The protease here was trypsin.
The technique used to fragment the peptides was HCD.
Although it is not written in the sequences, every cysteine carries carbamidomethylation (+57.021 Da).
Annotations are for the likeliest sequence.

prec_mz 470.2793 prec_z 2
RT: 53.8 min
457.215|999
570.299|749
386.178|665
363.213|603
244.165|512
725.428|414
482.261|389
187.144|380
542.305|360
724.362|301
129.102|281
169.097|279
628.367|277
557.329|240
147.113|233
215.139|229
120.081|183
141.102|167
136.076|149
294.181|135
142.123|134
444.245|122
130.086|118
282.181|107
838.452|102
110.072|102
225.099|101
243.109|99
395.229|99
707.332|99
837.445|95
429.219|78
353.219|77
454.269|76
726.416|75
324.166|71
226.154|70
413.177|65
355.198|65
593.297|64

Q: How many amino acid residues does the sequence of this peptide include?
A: It has 9 residues.

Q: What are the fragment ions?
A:
147.113 → y1
244.165 → y2
444.245 → y4
557.329 → y5
628.367 → y6
363.213 → y7++
215.139 → b2
129.102 → y1-H2O
130.086 → y1-NH3
226.154 → y2-H2O
355.198 → y3-H2O
294.181 → b3-H2O
187.144 → a2
282.181 → int PAI
353.219 → int PAIA
482.261 → int PAIAE

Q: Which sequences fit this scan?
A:
- ITPAIAEPK (secure)

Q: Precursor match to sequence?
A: Theory gives m/z 470.2791; the error is then +0.4 ppm.

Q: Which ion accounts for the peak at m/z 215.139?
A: The peak at m/z 215.139 is b2: the first 2 residues (IT), charge 1+.